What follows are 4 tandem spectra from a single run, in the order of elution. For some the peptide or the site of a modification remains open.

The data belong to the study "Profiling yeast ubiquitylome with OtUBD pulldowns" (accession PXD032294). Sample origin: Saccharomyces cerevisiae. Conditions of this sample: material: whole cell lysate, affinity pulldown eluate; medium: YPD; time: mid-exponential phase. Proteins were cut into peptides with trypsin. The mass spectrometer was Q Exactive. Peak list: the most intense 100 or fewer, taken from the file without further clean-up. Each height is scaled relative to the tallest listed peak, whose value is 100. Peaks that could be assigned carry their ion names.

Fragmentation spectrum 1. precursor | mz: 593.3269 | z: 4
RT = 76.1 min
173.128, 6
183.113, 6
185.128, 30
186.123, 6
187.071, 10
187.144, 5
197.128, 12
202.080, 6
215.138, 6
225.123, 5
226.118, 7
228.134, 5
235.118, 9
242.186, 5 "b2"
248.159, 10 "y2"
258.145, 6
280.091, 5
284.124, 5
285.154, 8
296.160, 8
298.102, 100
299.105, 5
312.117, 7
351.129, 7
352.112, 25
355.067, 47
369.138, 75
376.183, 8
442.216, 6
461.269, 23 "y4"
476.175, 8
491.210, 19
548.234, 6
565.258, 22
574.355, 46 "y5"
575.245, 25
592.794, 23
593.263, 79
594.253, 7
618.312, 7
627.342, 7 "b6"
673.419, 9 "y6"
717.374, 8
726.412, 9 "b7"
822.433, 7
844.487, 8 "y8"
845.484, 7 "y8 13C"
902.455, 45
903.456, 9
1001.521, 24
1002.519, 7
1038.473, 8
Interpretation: LKSNPSVPHLHDAQGNVINVTK at M+2
Confidence: 90%
Alternative assignments: none close
Neutral mass: 2369.278 Da (M+2 peak)

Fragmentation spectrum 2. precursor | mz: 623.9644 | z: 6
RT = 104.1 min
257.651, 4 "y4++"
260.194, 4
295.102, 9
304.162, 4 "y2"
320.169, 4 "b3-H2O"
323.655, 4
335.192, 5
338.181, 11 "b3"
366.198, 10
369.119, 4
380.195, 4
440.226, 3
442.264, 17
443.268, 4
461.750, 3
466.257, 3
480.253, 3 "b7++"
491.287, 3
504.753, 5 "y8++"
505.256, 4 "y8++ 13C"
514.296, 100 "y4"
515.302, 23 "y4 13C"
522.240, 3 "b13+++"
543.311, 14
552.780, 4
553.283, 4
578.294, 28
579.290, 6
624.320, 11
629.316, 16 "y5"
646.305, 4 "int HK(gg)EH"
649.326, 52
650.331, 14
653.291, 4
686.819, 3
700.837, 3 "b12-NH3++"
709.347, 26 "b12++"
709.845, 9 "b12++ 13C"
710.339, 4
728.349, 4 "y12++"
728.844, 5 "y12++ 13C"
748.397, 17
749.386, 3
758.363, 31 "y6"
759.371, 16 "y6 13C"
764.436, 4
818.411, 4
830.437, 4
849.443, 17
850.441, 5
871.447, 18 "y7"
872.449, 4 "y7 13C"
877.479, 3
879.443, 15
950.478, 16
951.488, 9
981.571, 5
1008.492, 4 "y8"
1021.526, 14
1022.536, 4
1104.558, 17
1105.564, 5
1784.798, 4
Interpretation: SLHK(gg)EHLTEGGNM(ox)AFHNHLNDFAHIEDPLER
Confidence: 35%
Alternative assignments: none close
Neutral mass: 3737.743 Da

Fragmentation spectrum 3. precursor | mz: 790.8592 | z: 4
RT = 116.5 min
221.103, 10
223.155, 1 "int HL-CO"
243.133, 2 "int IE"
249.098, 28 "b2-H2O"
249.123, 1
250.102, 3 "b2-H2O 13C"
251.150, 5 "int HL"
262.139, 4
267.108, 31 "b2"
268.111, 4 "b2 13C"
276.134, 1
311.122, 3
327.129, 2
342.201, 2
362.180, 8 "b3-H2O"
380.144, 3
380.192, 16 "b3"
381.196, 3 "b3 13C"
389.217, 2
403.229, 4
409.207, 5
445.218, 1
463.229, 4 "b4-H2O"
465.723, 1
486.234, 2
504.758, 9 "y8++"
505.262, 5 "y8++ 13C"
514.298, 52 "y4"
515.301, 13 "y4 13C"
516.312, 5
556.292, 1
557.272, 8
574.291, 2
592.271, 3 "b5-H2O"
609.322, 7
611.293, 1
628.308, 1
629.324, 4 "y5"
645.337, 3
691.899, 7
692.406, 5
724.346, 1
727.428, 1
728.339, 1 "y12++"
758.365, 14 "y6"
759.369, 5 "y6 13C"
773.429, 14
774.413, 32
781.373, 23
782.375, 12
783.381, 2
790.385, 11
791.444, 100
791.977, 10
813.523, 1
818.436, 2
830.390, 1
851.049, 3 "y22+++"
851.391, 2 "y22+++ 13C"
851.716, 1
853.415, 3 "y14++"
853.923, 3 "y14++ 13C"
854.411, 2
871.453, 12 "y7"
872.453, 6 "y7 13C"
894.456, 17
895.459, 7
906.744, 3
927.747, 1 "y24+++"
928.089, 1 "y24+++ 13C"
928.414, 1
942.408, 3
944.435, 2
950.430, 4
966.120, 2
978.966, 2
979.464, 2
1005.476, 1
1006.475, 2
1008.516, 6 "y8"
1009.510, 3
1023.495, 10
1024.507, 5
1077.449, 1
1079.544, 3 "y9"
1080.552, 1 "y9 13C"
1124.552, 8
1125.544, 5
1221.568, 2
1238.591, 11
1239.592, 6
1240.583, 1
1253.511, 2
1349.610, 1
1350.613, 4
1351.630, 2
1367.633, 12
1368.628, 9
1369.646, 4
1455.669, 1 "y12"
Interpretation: EHLTEGGNM(ox)AFHN(deam)HLNDFAHIEDPLER
Confidence: 50%
Alternative assignments: EHLTEGGN(deam)M(ox)AFHNHLNDFAHIEDPLER (40%)
The peaks do not settle the modification site.
Protein match: Inorganic phosphate transporter PHO84 (PHO84, P25297)
Protein positions: 19-45
Taxon: Saccharomyces cerevisiae
Neutral mass: 3159.408 Da

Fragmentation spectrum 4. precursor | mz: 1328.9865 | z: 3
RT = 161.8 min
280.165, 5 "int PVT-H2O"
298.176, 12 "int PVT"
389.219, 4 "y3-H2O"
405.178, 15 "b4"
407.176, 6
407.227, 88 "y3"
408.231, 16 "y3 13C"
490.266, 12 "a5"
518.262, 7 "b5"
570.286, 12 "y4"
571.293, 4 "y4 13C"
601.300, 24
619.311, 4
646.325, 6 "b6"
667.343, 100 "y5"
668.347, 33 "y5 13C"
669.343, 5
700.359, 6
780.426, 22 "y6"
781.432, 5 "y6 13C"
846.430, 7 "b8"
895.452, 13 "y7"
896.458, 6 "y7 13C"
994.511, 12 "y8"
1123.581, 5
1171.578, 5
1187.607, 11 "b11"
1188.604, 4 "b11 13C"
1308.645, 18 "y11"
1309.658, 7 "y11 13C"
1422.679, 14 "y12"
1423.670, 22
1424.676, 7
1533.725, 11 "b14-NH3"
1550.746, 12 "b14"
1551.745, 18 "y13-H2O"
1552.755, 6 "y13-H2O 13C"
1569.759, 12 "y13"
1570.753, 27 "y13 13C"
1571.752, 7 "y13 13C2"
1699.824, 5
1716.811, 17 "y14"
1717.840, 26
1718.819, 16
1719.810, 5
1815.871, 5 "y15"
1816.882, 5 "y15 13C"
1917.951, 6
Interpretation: SLGM(ox)IQSINNIEAYPVTGYTVFFNGEQVDIPYPYK at M+1
Confidence: 98%
Alternative assignments: none close
Protein match: Squalene epoxidase ERG1 (ERG1, P32476)
Protein positions: 72-106
Taxon: Saccharomyces cerevisiae
Neutral mass: 3983.938 Da (M+1 peak)